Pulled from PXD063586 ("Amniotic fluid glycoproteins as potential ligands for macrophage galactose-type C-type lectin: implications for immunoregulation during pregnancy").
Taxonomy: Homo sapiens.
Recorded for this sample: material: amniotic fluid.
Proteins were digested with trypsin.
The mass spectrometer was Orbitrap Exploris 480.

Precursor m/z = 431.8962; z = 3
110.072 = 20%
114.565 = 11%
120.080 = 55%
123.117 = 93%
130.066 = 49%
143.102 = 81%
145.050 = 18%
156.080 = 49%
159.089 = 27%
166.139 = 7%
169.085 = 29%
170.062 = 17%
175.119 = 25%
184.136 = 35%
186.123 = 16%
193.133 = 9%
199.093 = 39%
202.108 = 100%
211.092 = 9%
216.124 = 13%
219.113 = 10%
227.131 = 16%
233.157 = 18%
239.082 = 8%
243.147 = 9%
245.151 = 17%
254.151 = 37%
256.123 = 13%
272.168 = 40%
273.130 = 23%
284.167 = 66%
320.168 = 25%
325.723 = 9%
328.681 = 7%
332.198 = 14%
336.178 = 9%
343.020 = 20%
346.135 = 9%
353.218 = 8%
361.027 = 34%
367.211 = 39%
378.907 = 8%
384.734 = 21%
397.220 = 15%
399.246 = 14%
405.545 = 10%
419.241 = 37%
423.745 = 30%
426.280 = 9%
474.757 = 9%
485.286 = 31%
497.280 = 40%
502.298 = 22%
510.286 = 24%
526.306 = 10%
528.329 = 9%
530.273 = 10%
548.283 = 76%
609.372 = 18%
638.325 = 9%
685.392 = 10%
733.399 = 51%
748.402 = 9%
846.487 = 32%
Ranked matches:
1. NWFLK(+57.02)EFPR (confidence 90%)
Calculated monoisotopic mass: 1292.6666 Da
Precursor mass error: +0.1 ppm
Intensity explained: 23%
Bonds covered: 6 of 8
Order not shown by the fragments: N1-W2, F7-P8
Peaks accounted for: immonium F at 120.080 | immonium W at 159.089 | y1 at 175.119 | y3 at 419.241 | y6^2 at 423.745 | y7^2 at 497.280 | y4-H2O at 530.273 | y4 at 548.283 | y5 at 733.399 | y6 at 846.487